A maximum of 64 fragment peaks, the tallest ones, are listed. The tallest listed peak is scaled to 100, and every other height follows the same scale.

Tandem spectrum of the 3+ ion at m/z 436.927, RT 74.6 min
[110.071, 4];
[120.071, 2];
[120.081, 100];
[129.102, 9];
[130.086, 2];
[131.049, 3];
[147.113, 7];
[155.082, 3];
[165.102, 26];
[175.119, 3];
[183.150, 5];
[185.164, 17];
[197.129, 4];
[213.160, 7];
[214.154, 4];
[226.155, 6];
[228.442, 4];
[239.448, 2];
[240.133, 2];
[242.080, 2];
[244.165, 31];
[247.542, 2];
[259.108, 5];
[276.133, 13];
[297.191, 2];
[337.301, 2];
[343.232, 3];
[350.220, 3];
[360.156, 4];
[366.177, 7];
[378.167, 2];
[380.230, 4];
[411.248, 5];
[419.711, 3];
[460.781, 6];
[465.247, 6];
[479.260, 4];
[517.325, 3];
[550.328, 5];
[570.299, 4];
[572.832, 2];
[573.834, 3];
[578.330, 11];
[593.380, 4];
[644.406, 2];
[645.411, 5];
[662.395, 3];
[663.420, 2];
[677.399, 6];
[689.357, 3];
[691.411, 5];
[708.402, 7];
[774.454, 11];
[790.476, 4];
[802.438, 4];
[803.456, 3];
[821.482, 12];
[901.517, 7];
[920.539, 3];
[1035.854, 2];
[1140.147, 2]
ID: FQLVIDHLVPK
Match confidence: 99%
Modifications: none
Intensity explained: 63%
Backbone bonds with an ion: 8 of 10
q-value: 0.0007
Precursor neutral mass: 1307.759 Da
Annotation:
[110.071, 4] "imm. H";
[120.071, 2] "none";
[120.081, 100] "imm. F";
[129.102, 9] "y1-H2O";
[130.086, 2] "y1-NH3";
[131.049, 3] "none";
[147.113, 7] "y1";
[155.082, 3] "none";
[165.102, 26] "none";
[175.119, 3] "none";
[183.150, 5] "none";
[185.164, 17] "internal LV-CO";
[197.129, 4] "internal VP";
[213.160, 7] "internal LV";
[214.154, 4] "none";
[226.155, 6] "y2-H2O";
[228.442, 4] "none";
[239.448, 2] "none";
[240.133, 2] "none";
[242.080, 2] "none";
[244.165, 31] "y2";
[247.542, 2] "none";
[259.108, 5] "b2-NH3";
[276.133, 13] "b2";
[297.191, 2] "y5(2+)";
[337.301, 2] "none";
[343.232, 3] "y3";
[350.220, 3] "internal HLV";
[360.156, 4] "none";
[366.177, 7] "internal IDH";
[378.167, 2] "none";
[380.230, 4] "none";
[411.248, 5] "y7(2+)";
[419.711, 3] "none";
[460.781, 6] "y8(2+)";
[465.247, 6] "internal VIDH";
[479.260, 4] "internal IDHL";
[517.325, 3] "y9(2+)";
[550.328, 5] "none";
[570.299, 4] "none";
[572.832, 2] "b10-H2O(2+)";
[573.834, 3] "none";
[578.330, 11] "none";
[593.380, 4] "y5";
[644.406, 2] "none";
[645.411, 5] "none";
[662.395, 3] "none";
[663.420, 2] "none";
[677.399, 6] "none";
[689.357, 3] "none";
[691.411, 5] "none";
[708.402, 7] "y6";
[774.454, 11] "none";
[790.476, 4] "none";
[802.438, 4] "none";
[803.456, 3] "none";
[821.482, 12] "y7";
[901.517, 7] "none";
[920.539, 3] "none";
[1035.854, 2] "none";
[1140.147, 2] "none"

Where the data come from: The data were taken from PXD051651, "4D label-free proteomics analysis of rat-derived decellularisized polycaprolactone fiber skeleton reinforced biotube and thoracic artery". Organism(s): Rattus norvegicus. Experimental condition: material: decellularized polycaprolactone fiber reinforced biotube. Proteins were subjected to digestion with trypsin. Mass spectrometer Orbitrap Fusion, fragmentation HCD.